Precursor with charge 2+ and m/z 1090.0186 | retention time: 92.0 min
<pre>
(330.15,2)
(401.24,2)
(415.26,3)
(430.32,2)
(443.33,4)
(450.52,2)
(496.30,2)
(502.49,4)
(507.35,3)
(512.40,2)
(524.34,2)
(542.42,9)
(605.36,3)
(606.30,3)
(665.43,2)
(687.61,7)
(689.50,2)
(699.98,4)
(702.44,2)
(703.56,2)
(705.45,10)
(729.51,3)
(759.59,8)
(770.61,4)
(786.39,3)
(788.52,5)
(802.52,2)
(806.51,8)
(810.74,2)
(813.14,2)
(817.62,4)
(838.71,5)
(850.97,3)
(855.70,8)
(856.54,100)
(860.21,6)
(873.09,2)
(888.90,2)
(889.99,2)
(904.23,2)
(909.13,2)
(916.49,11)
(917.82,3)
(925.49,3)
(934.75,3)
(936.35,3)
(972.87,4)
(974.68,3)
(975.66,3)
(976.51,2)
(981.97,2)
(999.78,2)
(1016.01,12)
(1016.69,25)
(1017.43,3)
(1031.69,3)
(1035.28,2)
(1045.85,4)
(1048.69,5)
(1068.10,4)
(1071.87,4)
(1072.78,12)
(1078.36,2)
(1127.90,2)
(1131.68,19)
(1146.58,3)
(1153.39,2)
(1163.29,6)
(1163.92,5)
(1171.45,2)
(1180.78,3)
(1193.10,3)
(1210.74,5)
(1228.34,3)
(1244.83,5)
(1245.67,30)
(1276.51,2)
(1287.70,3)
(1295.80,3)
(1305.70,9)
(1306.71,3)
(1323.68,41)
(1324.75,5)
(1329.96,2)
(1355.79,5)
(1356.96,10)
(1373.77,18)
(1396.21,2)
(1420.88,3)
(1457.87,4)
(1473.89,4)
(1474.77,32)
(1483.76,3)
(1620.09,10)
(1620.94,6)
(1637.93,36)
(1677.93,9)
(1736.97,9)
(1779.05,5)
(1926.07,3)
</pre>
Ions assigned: b3 at 330.15, y3 at 401.24, a4 at 415.26, b4 at 443.33, y4 at 502.49, b5-18 at 524.34, b5 at 542.42, b6 at 705.45, y6 at 759.59, b7-18 at 788.52, b7 at 806.51, y7 at 856.54, b8-18 at 916.49, b8 at 934.75, y8 at 1016.69, b9-17 at 1031.69, b9 at 1048.69, y9 at 1131.68, b10-17 at 1146.58, y10 at 1245.67, b11-18 at 1305.70, b11 at 1323.68, b11 M+1 at 1324.75, y11-18 at 1355.79, y11 at 1373.77, b12 at 1420.88, y12 at 1474.77, y13 at 1637.93, b14 at 1677.93, y14 at 1736.97, b15 at 1779.05, b16 at 1926.07
Leading candidate: SEIIVYTQNDC(+57.02)PPC(+57.02)TFVK(+8.01), confident, 99%
Mods: carbamidomethylation on C11, carbamidomethylation on C14 and a heavy SILAC label on K18 | Molecular formula: C89[13C]6H147N21[15N]2O31S2 | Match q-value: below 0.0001 | Protein match: Redoxin faimily protein NrdH (nrdH, A0A0H3KC34) | Location: 2-19 | Organism: Staphylococcus aureus | Observed mass: 2178.023 Da | Stretches of unproven order: S1-I3, P13-C14, V17-K18

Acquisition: Organism of origin: Staphylococcus aureus subsp. aureus str. Newman. Protease for the digest: trypsin. Fragmentation by CID. Fragment m/z values are accurate only to about 0.5.